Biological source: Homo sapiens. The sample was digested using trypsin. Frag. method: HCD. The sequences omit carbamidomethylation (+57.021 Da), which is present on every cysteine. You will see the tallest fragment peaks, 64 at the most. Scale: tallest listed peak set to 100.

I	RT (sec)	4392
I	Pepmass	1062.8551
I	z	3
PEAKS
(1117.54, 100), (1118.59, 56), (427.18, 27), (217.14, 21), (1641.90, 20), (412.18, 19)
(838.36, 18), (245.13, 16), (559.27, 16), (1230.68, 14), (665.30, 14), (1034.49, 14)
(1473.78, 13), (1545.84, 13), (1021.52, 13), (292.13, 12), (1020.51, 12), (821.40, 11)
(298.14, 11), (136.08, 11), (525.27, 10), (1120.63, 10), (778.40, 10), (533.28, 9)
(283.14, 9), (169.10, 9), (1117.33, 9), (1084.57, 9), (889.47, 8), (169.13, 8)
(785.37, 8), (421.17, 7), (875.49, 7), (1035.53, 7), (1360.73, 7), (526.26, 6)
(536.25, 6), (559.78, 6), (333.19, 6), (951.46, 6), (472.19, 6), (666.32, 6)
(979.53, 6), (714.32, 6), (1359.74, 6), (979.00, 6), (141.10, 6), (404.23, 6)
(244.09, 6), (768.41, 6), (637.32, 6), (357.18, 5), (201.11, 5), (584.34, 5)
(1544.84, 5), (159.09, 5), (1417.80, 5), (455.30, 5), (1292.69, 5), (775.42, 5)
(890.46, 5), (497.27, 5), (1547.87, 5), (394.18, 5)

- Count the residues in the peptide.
  Residues: 26.

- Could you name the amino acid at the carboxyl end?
  K = lysine.

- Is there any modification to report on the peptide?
  Yes, as follows: a diglycine remnant of ubiquitin on K7.

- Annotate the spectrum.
  1117.54 = y9, 427.18 = internal PAEE, 217.14 = a2, 412.18 = internal EPAN, 245.13 = b2, 559.27 = y9++, 665.30 = b5, 1034.49 = y18++, 1021.52 = b7 M+1, 1020.51 = b7, 821.40 = y14++, 298.14 = internal PAE, 136.08 = Imm-Y, 525.27 = internal PANEL, 778.40 = b6, 533.28 = y4, 283.14 = internal PAN, 889.47 = y7, 421.17 = internal YQE, 1035.53 = b17++, 536.25 = b4, 333.19 = y2, 472.19 = internal PMNE, 714.32 = internal PMNEIE, 979.00 = b16++, 404.23 = y3, 357.18 = internal NEL, 584.34 = internal ELK(gg)V, 159.09 = Imm-W, 455.30 = internal LK(gg)V, 775.42 = y6, 890.46 = y7 M+1

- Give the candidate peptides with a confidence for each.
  {"LMYQELK(gg)VPAEEPANELPMNEIEAWK": "99%"}

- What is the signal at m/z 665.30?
  You are looking at b5 at m/z 665.30, which corresponds to the first 5 residues (LMYQE), charge 1+.

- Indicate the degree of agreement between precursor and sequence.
  Theoretical m/z 1062.8544; mass error +0.7 ppm.

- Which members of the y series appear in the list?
  y2, y3, y4, y6, y7, y9, y14 and y18.